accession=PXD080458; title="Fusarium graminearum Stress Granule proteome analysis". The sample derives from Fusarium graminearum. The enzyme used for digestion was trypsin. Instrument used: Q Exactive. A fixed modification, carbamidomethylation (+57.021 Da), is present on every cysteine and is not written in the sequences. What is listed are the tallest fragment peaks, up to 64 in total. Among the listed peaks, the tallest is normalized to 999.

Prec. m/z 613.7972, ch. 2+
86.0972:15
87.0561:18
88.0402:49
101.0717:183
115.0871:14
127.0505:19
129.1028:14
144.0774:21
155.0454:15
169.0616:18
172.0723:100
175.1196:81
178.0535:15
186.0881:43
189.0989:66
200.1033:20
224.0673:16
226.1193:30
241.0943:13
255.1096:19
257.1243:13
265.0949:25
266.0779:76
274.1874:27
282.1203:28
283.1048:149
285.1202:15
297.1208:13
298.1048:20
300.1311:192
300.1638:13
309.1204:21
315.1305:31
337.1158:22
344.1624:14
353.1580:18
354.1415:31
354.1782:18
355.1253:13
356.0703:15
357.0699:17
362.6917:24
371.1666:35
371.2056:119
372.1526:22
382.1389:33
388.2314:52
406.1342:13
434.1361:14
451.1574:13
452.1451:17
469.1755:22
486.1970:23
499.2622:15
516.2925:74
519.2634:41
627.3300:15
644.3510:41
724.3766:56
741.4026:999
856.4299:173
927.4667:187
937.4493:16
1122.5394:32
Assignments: 175.12: y1 +R | 274.19: y2 +V | 388.23: y3 +N | 516.29: y4 +Q | 644.35: y5 +Q | 741.40: y6 +P | 371.21: y6++ | 856.43: y7 +D | 927.47: y8 +A | 172.07: b2 +NG | 300.13: b3 +Q | 371.17: b4 +A | 486.20: b5 +D | 499.26: y4-NH3 | 724.38: y6-NH3 | 362.69: y6-NH3++ | 519.26: y9-H2O++ | 155.05: b2-NH3 | 282.12: b3-H2O | 283.10: b3-NH3 | 353.16: b4-H2O | 354.14: b4-NH3 | 87.06: a1 | 144.08: a2 | 186.09: internal-GQ | 200.10: internal-QA | 226.12: internal-PQ | 257.12: internal-QQ | 315.13: internal-QAD | 354.18: internal-PQQ | 372.15: internal-GQAD | 88.04: imm. D | 101.07: imm. Q
Assignment: NGQADPQQNVR
Match confidence: 0.99
Mods: none
Theoretical neutral mass: 1225.5800 Da
Matched intensity: 82%
Bonds covered: 9 of 10
Precursor neutral mass: 1225.580 Da
Residues the ladder does not order: N1-G2